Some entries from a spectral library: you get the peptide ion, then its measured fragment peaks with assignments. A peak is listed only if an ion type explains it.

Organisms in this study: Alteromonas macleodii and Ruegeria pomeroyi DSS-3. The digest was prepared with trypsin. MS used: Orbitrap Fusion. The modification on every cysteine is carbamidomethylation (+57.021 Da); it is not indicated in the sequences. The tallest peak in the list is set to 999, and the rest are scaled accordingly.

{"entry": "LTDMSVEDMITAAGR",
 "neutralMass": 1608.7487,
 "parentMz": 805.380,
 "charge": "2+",
 "mz_values": [158.092, 159.112, 175.119, 187.108, 187.144, 197.128, 215.114, 215.139, 217.082, 219.080, 232.140, 247.074, 286.148, 303.177, 312.155, 316.096, 330.165, 334.106, 344.146, 348.121, 374.214, 431.177, 435.154, 443.200, 458.236, 461.208, 475.262, 530.228, 548.239, 570.336, 588.346, 629.296, 719.385, 834.412, 945.450, 963.455, 1062.522, 1131.541, 1149.555, 1280.594, 1377.614, 1395.622, 1496.667],
 "intensity_values": [34, 37, 102, 37, 206, 169, 31, 311, 112, 121, 137, 90, 32, 152, 405, 157, 616, 83, 25, 52, 178, 30, 42, 31, 34, 47, 403, 55, 45, 40, 217, 36, 458, 469, 75, 999, 541, 68, 848, 204, 40, 355, 52],
 "ann": ["y1-NH3", "SV-CO internal", "y1", "SV internal", "a2", "b2-H2O", "y2-NH3", "b2", "TD internal", "MS internal", "y2", "DM internal", "y3-NH3", "y3", "b3-H2O", "DMS-H2O internal", "b3", "DMS internal", "VED internal", "TDM internal", "y4", "SVED internal", "TDMS internal", "b4-H2O", "y5-NH3", "b4", "y5", "b5-H2O", "b5", "y6-H2O", "y6", "b6-H2O", "y7", "y8", "y9-H2O", "y9", "y10", "y11-H2O", "y11", "y12", "y13-H2O", "y13", "y14"]}
How sure: almost certain, 99%

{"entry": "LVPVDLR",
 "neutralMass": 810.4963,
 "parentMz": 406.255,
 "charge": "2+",
 "mz_values": [158.092, 169.133, 175.119, 185.165, 197.128, 201.123, 213.159, 229.118, 271.177, 288.203, 300.179, 312.155, 386.202, 403.230, 425.239, 502.298, 582.323, 599.351],
 "intensity_values": [59, 242, 228, 512, 89, 65, 96, 22, 49, 999, 415, 138, 31, 318, 20, 262, 38, 595],
 "ann": ["y1-NH3", "VP-CO internal", "y1", "a2", "VP internal", "DL-CO internal", "b2", "DL internal", "y2-NH3", "y2", "y5++", "PVD internal", "y3-NH3", "y3", "PVDL internal", "y4", "y5-NH3", "y5"]}
How sure: almost certain, 99%

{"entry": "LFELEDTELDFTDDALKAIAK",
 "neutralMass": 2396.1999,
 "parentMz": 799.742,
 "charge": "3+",
 "mz_values": [199.071, 201.123, 213.087, 215.139, 217.081, 218.150, 225.123, 229.118, 231.096, 233.165, 243.133, 245.076, 249.123, 261.160, 277.118, 328.113, 331.234, 346.124, 358.161, 384.260, 390.202, 402.271, 415.182, 459.212, 475.167, 523.298, 530.365, 654.349, 710.884, 711.389, 714.483, 775.410, 825.927, 826.430, 883.446, 938.963, 944.544, 947.962, 977.455, 1004.512, 1045.589, 1069.026, 1090.535, 1192.656, 1307.683, 1420.765, 1549.804],
 "intensity_values": [61, 63, 45, 219, 96, 194, 82, 42, 96, 999, 179, 166, 121, 619, 217, 209, 81, 129, 70, 50, 319, 154, 52, 77, 47, 51, 112, 80, 60, 78, 91, 44, 37, 43, 80, 44, 93, 64, 41, 59, 197, 43, 67, 184, 306, 157, 62],
 "ann": ["DT-H2O internal", "y2-NH3", "TE-H2O internal", "EL-CO internal", "DT internal", "y2", "EL-H2O internal", "LD internal", "TE internal", "a2", "EL internal", "ED internal", "FT internal", "b2", "FE internal", "EDT-H2O internal", "y3", "EDT internal", "LED internal", "y4-H2O", "b3", "y4", "DDAL internal", "LEDT internal", "EDTE internal", "y10++", "y5", "y12++", "y13++", "y13++ 13C", "y7", "y14++", "y15++", "y15++ 13C", "y16++", "y17-H2O++", "y9", "y17++", "b8", "y18++", "y10", "y19++", "b9", "y11", "y12", "y13", "y14"]}
How sure: almost certain, 99%

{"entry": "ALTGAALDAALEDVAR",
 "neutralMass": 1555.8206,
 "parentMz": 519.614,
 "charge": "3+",
 "mz_values": [157.133, 158.092, 159.076, 171.112, 175.119, 185.128, 187.071, 187.107, 197.128, 200.103, 212.103, 215.102, 215.139, 227.066, 229.129, 230.113, 243.133, 245.076, 246.156, 258.108, 286.176, 300.153, 301.150, 325.187, 326.135, 328.199, 343.198, 344.144, 345.224, 351.690, 358.161, 371.190, 386.238, 396.223, 414.234, 443.224, 460.251, 467.261, 485.271, 571.284, 580.349, 589.293, 598.353, 684.364, 695.372, 702.377, 713.381, 766.409, 773.415, 784.421, 837.442, 844.452, 855.458, 942.454, 959.477, 1072.558, 1143.599],
 "intensity_values": [667, 66, 173, 19, 350, 309, 66, 41, 21, 103, 41, 41, 157, 33, 75, 244, 66, 49, 179, 61, 56, 86, 141, 42, 34, 19, 41, 35, 589, 19, 66, 56, 55, 95, 123, 61, 647, 128, 145, 119, 61, 999, 32, 17, 119, 595, 93, 119, 281, 61, 79, 185, 34, 32, 275, 102, 20],
 "ann": ["a2", "y1-NH3", "TG internal", "VA internal", "y1", "b2", "DA internal", "DV-CO internal", "LT-H2O internal", "GAA internal", "TGA-H2O internal", "DV internal", "LT internal", "ED-H2O internal", "y2-NH3", "TGA internal", "LE internal", "ED internal", "y2", "DAA internal", "b3", "ALD internal", "TGAA internal", "b4-H2O", "EDV-H2O internal", "y3-NH3", "b4", "EDV internal", "y3", "y6++", "LED internal", "AALD internal", "a5", "b5-H2O", "b5", "y4-NH3", "y4", "b6-H2O", "b6", "y5-H2O", "b7-H2O", "y5", "b7", "y6-H2O", "b8-H2O", "y6", "b8", "b9-H2O", "y7", "b9", "b10-H2O", "y8", "b10", "y9-NH3", "y9", "y10", "y11"]}
How sure: almost certain, 99%

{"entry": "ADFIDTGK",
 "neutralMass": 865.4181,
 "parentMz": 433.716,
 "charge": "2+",
 "mz_values": [159.076, 186.124, 187.071, 187.107, 204.134, 287.171, 305.182, 334.139, 376.186, 402.196, 403.185, 420.208, 515.277, 533.293, 680.360, 795.389],
 "intensity_values": [999, 101, 369, 126, 379, 72, 874, 64, 120, 139, 69, 895, 53, 522, 478, 164],
 "ann": ["a2", "y2-H2O", "b2", "y2-NH3", "y2", "y3-H2O", "y3", "b3", "DFI internal", "y4-H2O", "y4-NH3", "y4", "y5-H2O", "y5", "y6", "y7"]}
How sure: almost certain, 99%